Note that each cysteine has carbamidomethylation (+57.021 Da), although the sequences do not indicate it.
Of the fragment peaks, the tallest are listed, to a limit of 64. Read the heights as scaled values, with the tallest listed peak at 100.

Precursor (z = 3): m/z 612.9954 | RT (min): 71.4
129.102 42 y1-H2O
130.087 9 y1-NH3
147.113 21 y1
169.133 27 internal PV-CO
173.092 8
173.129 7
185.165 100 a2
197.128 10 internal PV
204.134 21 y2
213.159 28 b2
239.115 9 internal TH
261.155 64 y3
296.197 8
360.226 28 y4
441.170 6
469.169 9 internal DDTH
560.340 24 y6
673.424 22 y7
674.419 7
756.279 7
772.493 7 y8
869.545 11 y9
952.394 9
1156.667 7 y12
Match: IVDDTHEGTPVLSLVGGK
Conf.: confident, 99%
Mods: none | Chemical formula: C80H133N21O28 | Cleavages seen: 10 of 17 | Precursor neutral mass: 1835.964 Da | Order not shown by the fragments: I1-V2, D3-H6, E7-T9, S13-L14

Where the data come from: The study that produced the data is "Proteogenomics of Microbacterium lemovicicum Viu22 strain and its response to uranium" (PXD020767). The sample derives from Microbacterium sp. LEw-1055. Experimental condition: strain: Viu22. Protein cleavage by trypsin. For these measurements the instrument was Q Exactive HF.